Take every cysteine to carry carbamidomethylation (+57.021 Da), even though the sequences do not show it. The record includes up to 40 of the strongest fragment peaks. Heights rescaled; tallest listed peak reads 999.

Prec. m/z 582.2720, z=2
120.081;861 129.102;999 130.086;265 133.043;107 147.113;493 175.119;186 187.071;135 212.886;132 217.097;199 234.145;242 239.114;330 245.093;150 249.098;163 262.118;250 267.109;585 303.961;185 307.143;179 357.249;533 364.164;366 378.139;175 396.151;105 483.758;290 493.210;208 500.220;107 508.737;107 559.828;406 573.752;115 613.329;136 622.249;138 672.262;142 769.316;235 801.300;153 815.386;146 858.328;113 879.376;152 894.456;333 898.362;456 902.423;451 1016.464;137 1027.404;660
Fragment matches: [(120.081, "F immonium"), (129.102, "y1-H2O"), (130.086, "y1-NH3"), (147.113, "y1"), (234.145, "y2"), (245.093, "b2-NH3"), (262.118, "b2"), (500.220, "b9-H2O++"), (508.737, "y9++"), (573.752, "precursor-NH3++"), (613.329, "y5"), (815.386, "y7"), (902.423, "y8"), (1016.464, "y9")]
Hits:
1) FNSSDHIESK: 99%
Modified residues: none
Chemical formula: C49H74N14O19
Theoretical neutral mass: 1162.5255 Da
Precursor mass error: +3.4 ppm
Backbone bonds with an ion: 6 of 9
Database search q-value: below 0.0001
Protein's organism: Homo sapiens
Measured neutral mass: 1162.529 Da
Order not fixed by the main ion series: S4-D5, H6-E8
Probably co-isolated: HEEFEEGCK/2 at m/z 582.74, with b2 267.109, y2 307.143, y3 364.164, b3 396.151, y4 493.210, y5 622.249, b5 672.262, y6 769.316, b6 801.300, b7 858.328, y7 898.362, y8 1027.404

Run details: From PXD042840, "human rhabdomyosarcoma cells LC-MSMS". Sampled organism(s): Homo sapiens. The peptides result from digestion with trypsin. MS2 spectra: HCD, acquired on Q Exactive HF.